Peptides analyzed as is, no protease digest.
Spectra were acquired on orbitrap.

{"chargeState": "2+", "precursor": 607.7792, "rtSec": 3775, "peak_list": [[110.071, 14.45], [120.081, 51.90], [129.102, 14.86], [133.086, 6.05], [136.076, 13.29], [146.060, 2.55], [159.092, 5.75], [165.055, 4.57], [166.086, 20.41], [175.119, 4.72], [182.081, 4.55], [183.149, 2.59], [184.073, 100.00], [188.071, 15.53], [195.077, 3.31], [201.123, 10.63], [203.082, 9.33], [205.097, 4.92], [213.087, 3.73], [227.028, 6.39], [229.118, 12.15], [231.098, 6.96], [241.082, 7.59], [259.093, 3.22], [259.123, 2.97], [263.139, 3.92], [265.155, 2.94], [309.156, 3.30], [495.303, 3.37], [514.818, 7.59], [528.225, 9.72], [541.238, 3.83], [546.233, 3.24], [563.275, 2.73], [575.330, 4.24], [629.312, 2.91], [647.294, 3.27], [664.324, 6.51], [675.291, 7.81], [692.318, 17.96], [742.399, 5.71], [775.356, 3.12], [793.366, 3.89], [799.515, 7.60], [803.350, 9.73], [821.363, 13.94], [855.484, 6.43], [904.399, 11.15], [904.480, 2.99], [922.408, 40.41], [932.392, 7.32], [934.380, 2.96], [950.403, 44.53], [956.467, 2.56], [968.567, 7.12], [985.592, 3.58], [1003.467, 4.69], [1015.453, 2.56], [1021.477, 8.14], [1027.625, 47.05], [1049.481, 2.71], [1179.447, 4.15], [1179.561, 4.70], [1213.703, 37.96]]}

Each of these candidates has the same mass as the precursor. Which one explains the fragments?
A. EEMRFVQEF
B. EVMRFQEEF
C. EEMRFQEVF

C

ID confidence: very high
Fragment ions: y1 (166.086), y2 (265.155), y7 (956.467), b2 (259.093), b4 (546.233), b6 (821.363), b7 (950.403), b8 (1049.481), b2-H2O (241.082), b4-H2O (528.225), b5-H2O (675.291), b6-H2O (803.350), b7-H2O (932.392), a2 (231.098), a6 (793.366), a7 (922.408), a8 (1021.477), int MRFQ (563.275), Imm-F (120.081)